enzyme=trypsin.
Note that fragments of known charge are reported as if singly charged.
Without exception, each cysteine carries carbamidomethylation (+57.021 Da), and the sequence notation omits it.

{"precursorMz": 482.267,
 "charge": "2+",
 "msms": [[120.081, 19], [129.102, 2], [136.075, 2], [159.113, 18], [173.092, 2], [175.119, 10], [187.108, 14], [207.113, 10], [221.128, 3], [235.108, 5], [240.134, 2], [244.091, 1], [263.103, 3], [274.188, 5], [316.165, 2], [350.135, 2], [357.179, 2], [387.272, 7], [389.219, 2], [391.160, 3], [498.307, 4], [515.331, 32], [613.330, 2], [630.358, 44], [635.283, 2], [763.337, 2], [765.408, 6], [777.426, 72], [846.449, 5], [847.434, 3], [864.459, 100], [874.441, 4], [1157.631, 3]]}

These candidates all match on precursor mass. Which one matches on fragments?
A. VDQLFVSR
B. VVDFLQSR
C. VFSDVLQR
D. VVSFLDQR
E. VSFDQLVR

VSFDQLVR, choice E.

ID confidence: very high
Fragment assignments:
ion	m/z
y(7)	864.459
y(6)	777.426
y(5)	630.358
y(4)	515.331
F immonium	120.081
a(2)	159.113
b(2)	187.108
internal SF-CO	207.113
y(1)	175.119
y(3)	387.272
y(2)	274.188
y(7)-H2O	846.449
internal SF	235.108
y(4)-NH3	498.307
internal FD	263.103
y(7)-NH3	847.434
internal FDQ	391.160
internal SFD	350.135
y(5)-NH3	613.330
y(6)^2+	389.219
b(3)-H2O	316.165
internal DQL	357.179
internal DQ	244.091